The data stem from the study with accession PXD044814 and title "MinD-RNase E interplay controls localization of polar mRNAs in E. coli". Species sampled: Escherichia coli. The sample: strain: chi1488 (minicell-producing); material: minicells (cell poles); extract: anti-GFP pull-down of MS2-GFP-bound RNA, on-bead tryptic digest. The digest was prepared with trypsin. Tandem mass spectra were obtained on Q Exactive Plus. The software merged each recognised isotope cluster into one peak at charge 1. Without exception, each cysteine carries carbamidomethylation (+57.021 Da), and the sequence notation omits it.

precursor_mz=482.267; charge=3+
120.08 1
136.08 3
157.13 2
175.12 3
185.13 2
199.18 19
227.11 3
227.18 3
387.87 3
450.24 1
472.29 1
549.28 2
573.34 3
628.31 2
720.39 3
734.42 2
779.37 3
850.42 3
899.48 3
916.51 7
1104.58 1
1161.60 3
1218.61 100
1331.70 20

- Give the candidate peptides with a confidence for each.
  IIGGGMPVGAFGGRR
Estimated confidence: firm
Other contenders: none

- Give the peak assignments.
  120.08 = Imm-F, 175.12 = y1, 199.18 = a2, 227.18 = b2, 387.87 = y12+++, 450.24 = y9-NH3++, 720.39 = y7, 899.48 = y9-NH3, 916.51 = y9, 1104.58 = y11, 1161.60 = y12, 1218.61 = y13, 1331.70 = y14